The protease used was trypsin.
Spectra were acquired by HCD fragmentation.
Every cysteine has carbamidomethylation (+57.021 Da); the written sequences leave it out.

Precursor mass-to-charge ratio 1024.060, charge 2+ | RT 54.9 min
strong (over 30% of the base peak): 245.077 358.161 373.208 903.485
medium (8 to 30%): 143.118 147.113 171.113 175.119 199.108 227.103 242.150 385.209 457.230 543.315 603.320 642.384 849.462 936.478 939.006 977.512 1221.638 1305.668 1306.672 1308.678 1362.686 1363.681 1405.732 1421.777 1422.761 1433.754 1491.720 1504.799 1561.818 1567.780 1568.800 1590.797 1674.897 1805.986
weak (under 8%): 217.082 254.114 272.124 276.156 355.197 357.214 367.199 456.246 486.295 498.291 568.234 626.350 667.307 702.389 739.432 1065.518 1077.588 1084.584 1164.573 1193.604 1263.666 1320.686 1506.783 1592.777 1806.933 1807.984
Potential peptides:
* AVAPSSLISHDDLVVGLPEK, 0.99
Mods: none | Elemental formula: C91H151N23O30 | Calculated monoisotopic mass: 2046.0997 Da | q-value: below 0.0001 | Observed mass: 2046.105 Da
Fragment annotation: 143.118 a2+, 147.113 y1+, 171.113 b2+, 199.108 int PE-CO, 227.103 int PE, 242.150 b3+, 254.114 int PSS-H2O, 272.124 int PSS, 276.156 y2+, 355.197 y3-H2O+, 373.208 y3+, 385.209 int PSSL, 486.295 y4+, 498.291 int PSSLI, 543.315 y5+, 626.350 b7+, 642.384 y6+, 739.432 b8+, 903.485 y17++, 939.006 y18++, 1084.584 y10+, 1221.638 y11+, 1306.672 b13+, 1308.678 y12+, 1405.732 b14+, 1421.777 y13+, 1504.799 b15+, 1561.818 b16+, 1674.897 b17+
Probable co-eluting peptide: DEIVVEGNDVQFVSQAAAR, charge 2, m/z 1024.01; its peaks: 175.119 y1+, 245.077 b2+, 358.161 b3+, 457.230 b4+, 603.320 y6+, 702.389 y7+, 849.462 y8+, 977.512 y9+, 1362.686 y13+, 1491.720 y14+, 1590.797 y15+